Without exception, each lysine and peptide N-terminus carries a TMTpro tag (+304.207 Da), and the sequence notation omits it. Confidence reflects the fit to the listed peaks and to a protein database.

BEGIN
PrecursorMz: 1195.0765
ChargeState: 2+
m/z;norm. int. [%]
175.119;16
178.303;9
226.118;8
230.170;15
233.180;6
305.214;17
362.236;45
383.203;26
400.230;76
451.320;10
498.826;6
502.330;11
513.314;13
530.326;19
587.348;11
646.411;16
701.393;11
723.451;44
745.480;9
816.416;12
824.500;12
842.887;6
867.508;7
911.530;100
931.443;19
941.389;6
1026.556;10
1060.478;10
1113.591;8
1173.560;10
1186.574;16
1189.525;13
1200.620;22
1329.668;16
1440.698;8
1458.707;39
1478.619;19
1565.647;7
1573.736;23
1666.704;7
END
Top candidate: GPAGNDDEESSDSTPLLPGAR
Chance of being right: 0.99
Calculated monoisotopic mass: 2388.1366 Da
Precursor error: +0.8 ppm
Intensity explained: 84%
Bond coverage: 16 of 20
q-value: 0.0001
From protein: Sialin (Slc17a5, Q8BN82)
Position in protein: 7-27
Protein's organism: Mus musculus
Neutral mass: 2388.138 Da
Peaks accounted for: 175.119 (y1); 400.230 (y4); 513.314 (y5); 723.451 (y7); 824.500 (y8); 911.530 (y9); 1026.556 (y10); 1113.591 (y11); 1200.620 (y12); 1329.668 (y13); 1458.707 (y14); 1573.736 (y15); 362.236 (b1); 530.326 (b3); 587.348 (b4); 701.393 (b5); 816.416 (b6); 931.443 (b7); 1060.478 (b8); 1189.525 (b9); 1478.619 (b12); 1565.647 (b13); 1666.704 (b14); 383.203 (y4-NH3); 1440.698 (y14-H2O); 502.330 (a3); 226.118 (int. PAG); 305.214 (intact tag)

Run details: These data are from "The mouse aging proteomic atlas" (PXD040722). Derived from Mus musculus. The protease used was trypsin. These spectra were measured on Orbitrap Fusion Lumos.